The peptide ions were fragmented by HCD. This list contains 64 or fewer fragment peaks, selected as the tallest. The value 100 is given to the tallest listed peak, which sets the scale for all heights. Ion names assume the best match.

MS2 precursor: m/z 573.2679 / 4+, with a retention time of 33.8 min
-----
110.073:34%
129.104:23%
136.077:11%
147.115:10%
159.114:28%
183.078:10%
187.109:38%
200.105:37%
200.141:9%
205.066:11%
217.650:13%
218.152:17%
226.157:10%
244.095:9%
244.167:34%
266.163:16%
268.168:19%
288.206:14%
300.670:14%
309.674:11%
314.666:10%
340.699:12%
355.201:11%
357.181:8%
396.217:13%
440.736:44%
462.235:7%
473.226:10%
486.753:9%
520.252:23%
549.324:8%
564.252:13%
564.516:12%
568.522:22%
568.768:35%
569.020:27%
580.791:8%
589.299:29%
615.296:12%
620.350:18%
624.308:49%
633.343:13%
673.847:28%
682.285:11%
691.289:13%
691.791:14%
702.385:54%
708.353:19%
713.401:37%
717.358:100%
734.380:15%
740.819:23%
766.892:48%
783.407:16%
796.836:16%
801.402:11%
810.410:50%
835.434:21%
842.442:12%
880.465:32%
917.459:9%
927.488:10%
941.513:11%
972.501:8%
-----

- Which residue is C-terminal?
  R, that is, arginine.

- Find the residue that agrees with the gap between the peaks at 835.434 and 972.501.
  The match is histidine (H): gap 137.067, residue mass 137.059.

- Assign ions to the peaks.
  520.252 y6 | 633.343 y7 | 734.380 y8 | 835.434 y9 | 972.501 y10 | 486.753 y10²⁺ | 580.791 y12²⁺ | 624.308 y13²⁺ | 673.847 y14²⁺ | 717.358 y15²⁺ | 766.892 y16²⁺ | 810.410 y17²⁺ | 615.296 y13-H2O²⁺ | 708.353 y15-H2O²⁺ | 801.402 y17-H2O²⁺ | 569.020 p-NH3⁴⁺ | 110.073 Imm-H

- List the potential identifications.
  EC[Carbamidomethyl]APNVSVSVSTSHTTISGGGSR
Chance of being right: 90%
Other candidates: none found

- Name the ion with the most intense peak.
  The signal at m/z 717.358 is annotated y15²⁺: the last 15 residues (SVSTSHTTISGGGSR), charge 2+.

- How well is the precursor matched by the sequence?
  The calculated m/z comes out at 573.2737, for an error of -10.0 ppm.

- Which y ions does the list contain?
  y6, y7, y8, y9, y10, y12, y13, y14, y15, y16 and y17.